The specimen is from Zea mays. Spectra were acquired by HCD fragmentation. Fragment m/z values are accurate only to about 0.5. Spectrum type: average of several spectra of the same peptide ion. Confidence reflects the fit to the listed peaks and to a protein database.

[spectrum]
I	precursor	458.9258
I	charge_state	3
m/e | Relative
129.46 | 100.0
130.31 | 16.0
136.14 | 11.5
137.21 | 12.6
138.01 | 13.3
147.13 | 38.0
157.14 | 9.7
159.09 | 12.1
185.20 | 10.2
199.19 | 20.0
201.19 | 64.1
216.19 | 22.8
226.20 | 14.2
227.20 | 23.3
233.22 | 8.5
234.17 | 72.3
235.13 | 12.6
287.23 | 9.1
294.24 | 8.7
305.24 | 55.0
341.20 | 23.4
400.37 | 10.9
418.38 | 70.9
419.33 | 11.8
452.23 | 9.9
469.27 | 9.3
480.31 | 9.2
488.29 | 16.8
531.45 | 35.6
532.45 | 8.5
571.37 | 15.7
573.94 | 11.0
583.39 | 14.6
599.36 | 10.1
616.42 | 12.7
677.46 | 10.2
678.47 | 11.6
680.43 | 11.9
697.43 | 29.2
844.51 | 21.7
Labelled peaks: 234.17 [y(2)], 418.38 [y(4)], 201.19 [a(2)], 305.24 [y(3)], 147.13 [y(1)], 531.45 [y(5)], 697.43 [b(6)], 216.19 [y(2)-H2O], 844.51 [b(7)], 571.37 [b(10)++], 583.39 [b(5)], 680.43 [b(6)-NH3], 419.33 [y(4) isotope], 678.47 [y(6)], 573.94 [y(10)++], 400.37 [y(4)-H2O], 287.23 [y(3)-H2O], 532.45 [y(5) isotope]
First choice: DLKPENFLLASK - secure
Elemental formula: C63H103N15O19
Backbone bonds with an ion: 8 of 11
Order not shown by the fragments: D1-L2, K3-E5